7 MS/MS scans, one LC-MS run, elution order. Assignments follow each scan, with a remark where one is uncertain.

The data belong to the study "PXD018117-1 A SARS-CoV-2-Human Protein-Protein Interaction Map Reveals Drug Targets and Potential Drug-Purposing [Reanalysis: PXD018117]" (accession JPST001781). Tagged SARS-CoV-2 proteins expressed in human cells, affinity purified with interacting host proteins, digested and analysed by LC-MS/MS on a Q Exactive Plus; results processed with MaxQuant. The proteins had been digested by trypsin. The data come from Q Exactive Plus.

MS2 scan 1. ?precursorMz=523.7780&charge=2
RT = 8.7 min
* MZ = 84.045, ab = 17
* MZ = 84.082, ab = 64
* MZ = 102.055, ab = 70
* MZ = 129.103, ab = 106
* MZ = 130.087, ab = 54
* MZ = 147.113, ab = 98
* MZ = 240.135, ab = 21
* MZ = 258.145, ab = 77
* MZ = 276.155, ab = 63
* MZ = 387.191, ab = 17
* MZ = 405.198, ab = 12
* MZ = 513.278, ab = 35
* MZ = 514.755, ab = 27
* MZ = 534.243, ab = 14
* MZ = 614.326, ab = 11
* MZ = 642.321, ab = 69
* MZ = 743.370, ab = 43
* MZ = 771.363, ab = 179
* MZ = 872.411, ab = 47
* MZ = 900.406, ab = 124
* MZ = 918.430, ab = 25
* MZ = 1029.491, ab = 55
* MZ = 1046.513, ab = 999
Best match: KVREEEEK
How sure: 55%
Also possible: KEVREEEK (20%); KEKQQEEK (10%); other (15%)
More than one sequence is compatible with the scan.
Explained peaks, assuming the first: y1-18 = 129.103 | y1 = 147.113 | y2-18 = 258.145 | E immonium = 102.055 | K-17 immonium = 84.082 | y2 = 276.155 | y1-17 = 130.087 | E-18 immonium = 84.045 | y3-18 = 387.191 | y4 = 534.243 | y3 = 405.198

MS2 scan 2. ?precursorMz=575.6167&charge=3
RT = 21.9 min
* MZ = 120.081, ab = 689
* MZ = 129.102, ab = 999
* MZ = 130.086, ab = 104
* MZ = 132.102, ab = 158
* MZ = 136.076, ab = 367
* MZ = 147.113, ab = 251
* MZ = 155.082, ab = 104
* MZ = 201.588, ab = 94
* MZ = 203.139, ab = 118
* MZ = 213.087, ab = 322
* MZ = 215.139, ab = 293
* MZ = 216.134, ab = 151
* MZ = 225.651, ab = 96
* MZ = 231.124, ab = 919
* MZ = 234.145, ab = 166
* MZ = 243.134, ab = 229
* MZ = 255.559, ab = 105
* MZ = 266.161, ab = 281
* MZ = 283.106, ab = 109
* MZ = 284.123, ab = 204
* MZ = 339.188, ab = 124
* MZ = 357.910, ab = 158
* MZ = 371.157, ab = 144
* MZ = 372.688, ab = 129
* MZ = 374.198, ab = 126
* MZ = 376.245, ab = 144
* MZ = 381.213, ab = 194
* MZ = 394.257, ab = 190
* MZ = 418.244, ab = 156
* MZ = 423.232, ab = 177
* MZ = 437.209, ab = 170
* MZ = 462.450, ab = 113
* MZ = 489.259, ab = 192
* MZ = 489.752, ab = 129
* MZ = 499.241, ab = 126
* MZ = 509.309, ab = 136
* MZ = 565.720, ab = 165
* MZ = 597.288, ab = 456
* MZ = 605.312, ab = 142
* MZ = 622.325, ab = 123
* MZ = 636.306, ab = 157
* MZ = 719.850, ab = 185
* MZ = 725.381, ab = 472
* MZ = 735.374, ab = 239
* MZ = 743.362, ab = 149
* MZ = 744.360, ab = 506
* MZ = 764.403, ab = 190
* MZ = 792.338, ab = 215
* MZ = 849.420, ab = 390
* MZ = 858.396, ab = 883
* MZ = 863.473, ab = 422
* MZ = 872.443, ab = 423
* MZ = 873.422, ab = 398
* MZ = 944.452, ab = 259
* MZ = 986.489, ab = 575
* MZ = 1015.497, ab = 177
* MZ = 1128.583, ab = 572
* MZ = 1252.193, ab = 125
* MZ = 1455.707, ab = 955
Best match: unassigned

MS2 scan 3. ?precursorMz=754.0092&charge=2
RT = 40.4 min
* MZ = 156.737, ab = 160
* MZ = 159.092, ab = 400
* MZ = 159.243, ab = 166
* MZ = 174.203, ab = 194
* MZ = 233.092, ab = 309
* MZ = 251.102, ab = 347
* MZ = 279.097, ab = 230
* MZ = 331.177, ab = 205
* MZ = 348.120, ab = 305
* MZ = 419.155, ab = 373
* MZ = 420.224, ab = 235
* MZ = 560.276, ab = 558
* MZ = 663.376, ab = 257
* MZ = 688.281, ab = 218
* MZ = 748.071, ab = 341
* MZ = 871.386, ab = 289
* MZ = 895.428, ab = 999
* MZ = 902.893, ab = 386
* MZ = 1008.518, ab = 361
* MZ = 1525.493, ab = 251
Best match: none found

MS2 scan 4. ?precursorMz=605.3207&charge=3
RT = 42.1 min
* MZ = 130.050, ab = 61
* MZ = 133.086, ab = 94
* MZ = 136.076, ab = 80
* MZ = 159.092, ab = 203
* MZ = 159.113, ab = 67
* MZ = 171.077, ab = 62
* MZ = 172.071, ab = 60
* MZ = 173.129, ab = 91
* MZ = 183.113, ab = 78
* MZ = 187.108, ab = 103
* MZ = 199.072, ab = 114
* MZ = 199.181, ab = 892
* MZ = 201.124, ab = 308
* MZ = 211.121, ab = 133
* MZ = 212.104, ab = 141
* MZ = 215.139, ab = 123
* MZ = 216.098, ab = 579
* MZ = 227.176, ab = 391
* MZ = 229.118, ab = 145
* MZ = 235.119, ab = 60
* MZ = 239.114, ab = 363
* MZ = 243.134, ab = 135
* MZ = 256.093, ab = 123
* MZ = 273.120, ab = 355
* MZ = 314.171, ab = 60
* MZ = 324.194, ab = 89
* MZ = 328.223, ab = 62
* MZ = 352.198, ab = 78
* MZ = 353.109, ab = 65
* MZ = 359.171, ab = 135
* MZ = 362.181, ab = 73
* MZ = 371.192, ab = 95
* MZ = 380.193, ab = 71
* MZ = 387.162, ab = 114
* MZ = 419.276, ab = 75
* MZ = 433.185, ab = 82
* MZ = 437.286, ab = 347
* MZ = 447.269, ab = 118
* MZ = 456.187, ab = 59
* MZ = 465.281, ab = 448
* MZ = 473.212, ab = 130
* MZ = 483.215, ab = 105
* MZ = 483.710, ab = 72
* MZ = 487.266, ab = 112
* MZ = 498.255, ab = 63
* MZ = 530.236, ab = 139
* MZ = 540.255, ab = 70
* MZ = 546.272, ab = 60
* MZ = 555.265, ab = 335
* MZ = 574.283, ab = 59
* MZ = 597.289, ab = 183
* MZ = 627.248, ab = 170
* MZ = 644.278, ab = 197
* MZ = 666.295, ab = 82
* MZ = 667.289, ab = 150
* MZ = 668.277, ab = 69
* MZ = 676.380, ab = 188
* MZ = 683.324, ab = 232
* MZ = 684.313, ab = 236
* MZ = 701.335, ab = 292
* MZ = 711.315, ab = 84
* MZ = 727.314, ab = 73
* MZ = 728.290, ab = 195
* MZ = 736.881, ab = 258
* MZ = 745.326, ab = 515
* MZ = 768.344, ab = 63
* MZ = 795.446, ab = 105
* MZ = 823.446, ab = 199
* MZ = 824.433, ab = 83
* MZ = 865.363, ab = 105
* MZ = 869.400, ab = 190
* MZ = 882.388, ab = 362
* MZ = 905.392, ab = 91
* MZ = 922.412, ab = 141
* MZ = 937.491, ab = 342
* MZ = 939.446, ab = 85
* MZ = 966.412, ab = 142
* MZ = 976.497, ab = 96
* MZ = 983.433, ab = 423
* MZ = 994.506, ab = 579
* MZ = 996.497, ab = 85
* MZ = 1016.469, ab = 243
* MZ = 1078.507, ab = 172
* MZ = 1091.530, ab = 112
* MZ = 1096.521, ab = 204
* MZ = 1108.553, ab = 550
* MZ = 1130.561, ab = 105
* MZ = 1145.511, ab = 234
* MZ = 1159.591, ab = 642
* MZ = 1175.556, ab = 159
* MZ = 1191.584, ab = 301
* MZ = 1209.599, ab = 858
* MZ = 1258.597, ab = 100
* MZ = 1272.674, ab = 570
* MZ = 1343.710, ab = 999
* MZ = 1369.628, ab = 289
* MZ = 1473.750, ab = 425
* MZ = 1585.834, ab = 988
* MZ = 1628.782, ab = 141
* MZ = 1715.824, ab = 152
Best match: EVLEALGEVMVSRPRE
How sure: 65%
Also possible: other (35%)
Explained peaks: y12 = 1343.710 | y14 = 1585.834 | y10 = 1159.591 | y11 = 1272.674 | a2 = 201.124 | y13(2+) = 736.881 | b2 = 229.118 | y8(2+) = 487.266 | b3-18 = 324.194 | y1-18 = 130.050

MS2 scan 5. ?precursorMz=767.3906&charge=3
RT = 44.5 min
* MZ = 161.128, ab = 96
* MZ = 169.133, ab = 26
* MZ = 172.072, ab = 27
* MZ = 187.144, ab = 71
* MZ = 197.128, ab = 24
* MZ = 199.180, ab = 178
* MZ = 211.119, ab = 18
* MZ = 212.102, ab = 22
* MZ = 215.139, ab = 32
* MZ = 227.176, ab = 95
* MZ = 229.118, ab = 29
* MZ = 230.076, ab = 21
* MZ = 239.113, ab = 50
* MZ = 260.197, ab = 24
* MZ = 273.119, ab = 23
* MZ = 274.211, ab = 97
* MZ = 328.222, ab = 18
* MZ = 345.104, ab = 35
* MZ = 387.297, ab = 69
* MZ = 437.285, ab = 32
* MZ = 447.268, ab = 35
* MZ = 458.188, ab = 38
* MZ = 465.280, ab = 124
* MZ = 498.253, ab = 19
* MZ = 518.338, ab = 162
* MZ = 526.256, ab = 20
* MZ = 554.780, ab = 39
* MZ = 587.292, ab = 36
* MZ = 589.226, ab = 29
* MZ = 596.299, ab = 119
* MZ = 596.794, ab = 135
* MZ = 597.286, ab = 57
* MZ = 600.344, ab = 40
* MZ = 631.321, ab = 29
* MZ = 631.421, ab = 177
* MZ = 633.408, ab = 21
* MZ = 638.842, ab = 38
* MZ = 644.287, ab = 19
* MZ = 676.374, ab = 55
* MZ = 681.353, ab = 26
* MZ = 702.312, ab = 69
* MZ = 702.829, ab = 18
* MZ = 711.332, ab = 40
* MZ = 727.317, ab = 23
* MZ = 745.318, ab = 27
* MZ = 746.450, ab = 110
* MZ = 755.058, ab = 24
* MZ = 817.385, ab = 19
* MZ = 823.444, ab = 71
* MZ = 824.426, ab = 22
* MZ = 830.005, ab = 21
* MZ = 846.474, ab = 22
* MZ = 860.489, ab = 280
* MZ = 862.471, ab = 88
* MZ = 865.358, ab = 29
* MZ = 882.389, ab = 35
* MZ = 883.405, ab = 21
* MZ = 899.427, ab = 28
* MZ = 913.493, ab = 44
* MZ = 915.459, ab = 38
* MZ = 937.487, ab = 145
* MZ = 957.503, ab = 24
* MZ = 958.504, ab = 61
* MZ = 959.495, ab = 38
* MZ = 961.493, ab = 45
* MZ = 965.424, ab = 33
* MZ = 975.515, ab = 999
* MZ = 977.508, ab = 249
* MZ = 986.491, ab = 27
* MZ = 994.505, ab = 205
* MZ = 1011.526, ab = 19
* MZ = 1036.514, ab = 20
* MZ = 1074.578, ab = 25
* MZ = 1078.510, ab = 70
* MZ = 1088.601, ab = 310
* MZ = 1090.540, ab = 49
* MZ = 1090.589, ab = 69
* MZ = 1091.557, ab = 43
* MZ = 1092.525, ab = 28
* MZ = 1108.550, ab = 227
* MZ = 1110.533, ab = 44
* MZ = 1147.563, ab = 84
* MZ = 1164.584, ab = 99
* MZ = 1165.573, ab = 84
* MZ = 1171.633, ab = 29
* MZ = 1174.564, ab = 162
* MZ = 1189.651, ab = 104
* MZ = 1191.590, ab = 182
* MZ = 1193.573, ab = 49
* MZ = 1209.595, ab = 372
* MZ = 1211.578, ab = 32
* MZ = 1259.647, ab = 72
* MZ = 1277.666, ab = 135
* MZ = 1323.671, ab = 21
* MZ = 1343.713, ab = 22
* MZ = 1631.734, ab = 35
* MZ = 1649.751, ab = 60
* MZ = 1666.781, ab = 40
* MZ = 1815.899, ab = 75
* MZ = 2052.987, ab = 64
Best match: no reliable match

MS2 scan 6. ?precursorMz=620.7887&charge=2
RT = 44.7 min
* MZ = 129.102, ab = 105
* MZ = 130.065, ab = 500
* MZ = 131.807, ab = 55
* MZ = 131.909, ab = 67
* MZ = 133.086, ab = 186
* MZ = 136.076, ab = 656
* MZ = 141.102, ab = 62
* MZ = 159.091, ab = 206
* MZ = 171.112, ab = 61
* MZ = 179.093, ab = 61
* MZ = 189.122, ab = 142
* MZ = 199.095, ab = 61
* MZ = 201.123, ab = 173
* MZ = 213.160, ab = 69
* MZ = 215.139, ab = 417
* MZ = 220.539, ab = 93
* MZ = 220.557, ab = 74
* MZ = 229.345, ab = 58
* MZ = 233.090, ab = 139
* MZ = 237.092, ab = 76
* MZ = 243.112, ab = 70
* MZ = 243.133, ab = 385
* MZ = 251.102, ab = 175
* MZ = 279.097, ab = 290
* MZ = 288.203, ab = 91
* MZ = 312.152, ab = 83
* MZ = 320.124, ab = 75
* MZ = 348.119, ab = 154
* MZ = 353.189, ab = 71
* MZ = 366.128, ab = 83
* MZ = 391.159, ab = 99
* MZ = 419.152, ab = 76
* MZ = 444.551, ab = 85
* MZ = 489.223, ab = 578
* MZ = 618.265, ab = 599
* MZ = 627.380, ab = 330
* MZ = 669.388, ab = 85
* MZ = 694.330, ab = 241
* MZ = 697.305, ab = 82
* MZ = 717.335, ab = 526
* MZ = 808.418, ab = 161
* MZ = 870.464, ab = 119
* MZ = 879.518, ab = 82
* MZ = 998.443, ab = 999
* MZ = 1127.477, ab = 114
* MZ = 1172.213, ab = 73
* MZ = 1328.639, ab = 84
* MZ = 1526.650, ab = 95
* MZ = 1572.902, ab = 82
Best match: not identified

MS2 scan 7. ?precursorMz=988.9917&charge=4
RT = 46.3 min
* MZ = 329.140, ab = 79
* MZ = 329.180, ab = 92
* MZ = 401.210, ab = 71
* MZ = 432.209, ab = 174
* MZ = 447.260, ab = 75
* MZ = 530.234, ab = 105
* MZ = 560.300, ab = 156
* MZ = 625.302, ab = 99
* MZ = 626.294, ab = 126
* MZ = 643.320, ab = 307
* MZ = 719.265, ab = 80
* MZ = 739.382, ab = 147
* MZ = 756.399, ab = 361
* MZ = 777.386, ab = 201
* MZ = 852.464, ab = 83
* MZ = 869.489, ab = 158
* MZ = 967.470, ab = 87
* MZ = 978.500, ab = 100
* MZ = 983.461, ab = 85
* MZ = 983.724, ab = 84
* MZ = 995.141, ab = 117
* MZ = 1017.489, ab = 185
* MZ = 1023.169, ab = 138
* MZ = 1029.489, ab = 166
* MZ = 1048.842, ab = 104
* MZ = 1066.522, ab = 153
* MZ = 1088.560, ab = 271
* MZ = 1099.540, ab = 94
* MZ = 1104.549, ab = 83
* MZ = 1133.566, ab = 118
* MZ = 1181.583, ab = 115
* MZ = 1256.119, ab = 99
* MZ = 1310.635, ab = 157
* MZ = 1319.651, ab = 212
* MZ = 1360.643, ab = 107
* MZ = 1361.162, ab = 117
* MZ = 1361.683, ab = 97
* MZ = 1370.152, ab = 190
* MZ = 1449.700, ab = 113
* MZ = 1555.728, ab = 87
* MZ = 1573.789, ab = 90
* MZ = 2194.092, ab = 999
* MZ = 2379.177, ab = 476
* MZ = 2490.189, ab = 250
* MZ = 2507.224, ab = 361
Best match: unknown